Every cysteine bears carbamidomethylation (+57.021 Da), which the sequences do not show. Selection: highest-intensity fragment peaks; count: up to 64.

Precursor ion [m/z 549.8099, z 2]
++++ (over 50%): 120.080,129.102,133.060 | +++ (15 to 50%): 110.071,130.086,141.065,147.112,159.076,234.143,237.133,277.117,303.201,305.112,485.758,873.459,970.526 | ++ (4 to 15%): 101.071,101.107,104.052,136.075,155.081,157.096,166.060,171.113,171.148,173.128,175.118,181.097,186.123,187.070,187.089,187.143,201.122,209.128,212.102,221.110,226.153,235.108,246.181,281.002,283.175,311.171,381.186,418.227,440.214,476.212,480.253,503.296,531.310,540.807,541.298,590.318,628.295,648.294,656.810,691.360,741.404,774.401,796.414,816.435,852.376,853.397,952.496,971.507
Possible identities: {"KPGGVEIDGVK": "very high, 99%"}
Modifications: none; Calculated mass: 1097.6081 Da; Mass error: -2.6 ppm; Matched intensity: 45%; Backbone bonds with an ion: 8 of 10; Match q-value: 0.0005; Order taken from the database: G4-E6
Matched peaks: y1 at 147.11, y2 at 246.18, y3 at 303.20, y4 at 418.23, y5 at 531.31, y8 at 816.44, y9 at 873.46, y10 at 970.53, y10(2+) at 485.76, b2 at 226.15, b3 at 283.18, b8 at 796.41, b10 at 952.50, y1-H2O at 129.10, y1-NH3 at 130.09, y7-H2O at 741.40, b2-NH3 at 209.13, a1 at 101.11, prec-H2O(2+) at 540.81, prec-NH3(2+) at 541.30, internal-PGG at 212.10, internal-PGGV at 311.17, internal-PGGVE at 440.21

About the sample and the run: Digestion protease: trypsin. The fragmentation method was HCD, and the measurements were made on Q Exactive.